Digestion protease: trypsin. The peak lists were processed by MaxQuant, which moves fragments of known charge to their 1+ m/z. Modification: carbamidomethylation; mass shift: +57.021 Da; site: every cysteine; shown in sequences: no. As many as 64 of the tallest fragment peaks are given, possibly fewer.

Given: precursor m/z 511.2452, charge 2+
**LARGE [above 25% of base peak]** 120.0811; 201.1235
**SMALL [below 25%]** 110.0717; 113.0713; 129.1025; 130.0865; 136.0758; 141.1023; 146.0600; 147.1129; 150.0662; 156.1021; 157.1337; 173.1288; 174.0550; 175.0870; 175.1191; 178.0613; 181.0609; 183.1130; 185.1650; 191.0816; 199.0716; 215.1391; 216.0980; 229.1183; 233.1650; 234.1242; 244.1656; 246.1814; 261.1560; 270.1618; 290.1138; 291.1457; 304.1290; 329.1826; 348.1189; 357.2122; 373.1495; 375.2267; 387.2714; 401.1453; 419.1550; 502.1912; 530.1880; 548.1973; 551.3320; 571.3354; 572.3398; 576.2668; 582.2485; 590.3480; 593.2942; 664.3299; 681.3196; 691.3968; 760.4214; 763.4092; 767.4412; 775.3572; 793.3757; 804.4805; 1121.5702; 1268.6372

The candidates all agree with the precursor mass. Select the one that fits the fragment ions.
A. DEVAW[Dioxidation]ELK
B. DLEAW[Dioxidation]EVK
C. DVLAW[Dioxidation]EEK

B, namely DLEAW[Dioxidation]EVK. Ion types: b and y; matched: 1 for A, 7 for B and 1 for C.

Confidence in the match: high
Fragment annotation:
147.1129 y1
246.1814 y2
375.2267 y3
593.2942 y4
664.3299 y5
793.3757 y6
229.1183 b2
129.1025 y1-H2O
130.0865 y1-NH3
357.2122 y3-H2O
576.2668 y4-NH3
775.3572 y6-H2O
201.1235 a2
401.1453 int(EAW[Dioxidation]-H2O)
419.1550 int(EAW[Dioxidation])
548.1973 int(EAW[Dioxidation]E)